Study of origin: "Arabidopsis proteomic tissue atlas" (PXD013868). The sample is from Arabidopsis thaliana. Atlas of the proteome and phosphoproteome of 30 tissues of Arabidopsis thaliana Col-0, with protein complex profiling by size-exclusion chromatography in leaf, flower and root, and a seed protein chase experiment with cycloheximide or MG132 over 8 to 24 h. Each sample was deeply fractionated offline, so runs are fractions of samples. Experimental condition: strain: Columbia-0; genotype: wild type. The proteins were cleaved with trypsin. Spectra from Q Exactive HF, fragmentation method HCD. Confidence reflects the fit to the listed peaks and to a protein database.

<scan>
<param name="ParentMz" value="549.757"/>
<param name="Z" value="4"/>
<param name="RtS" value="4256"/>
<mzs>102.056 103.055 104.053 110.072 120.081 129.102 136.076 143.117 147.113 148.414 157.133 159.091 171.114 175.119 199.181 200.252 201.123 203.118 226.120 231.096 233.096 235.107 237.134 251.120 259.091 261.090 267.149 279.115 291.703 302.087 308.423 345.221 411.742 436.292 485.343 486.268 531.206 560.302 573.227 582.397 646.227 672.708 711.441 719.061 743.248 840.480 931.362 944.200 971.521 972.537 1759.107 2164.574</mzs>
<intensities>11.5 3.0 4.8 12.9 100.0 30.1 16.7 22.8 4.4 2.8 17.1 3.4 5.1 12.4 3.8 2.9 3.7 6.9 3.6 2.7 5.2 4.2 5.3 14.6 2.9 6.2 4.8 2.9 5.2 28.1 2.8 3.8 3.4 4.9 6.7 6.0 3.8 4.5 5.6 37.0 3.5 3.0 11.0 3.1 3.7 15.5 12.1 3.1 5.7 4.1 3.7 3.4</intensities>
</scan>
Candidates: {"AVKDDGDDDFFMEEPPLKK": "90%"}
Modified residues: none | Calculated monoisotopic mass: 2195.0093 Da | Matched intensity: 65% | Bond coverage: 8 of 18 | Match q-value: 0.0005 | Observed mass: 2194.999 Da | Stretches of unproven order: A1-V2, K3-D9, P16-K18
Identified fragments:
147.113	y1
485.343	y4
582.397	y5
291.703	y5++
711.441	y6
840.480	y7
971.521	y8
486.268	y8++
171.114	b2
931.362	b9
129.102	y1-H2O
411.742	y7-H2O++
531.206	b10-NH3++
143.117	a2
231.096	int. EE-CO
233.096	int. ME-CO
251.120	int. FM-CO
259.091	int. EE
261.090	int. ME
279.115	int. FM
436.292	int. PPLK
102.056	imm. E
104.053	imm. M
120.081	imm. F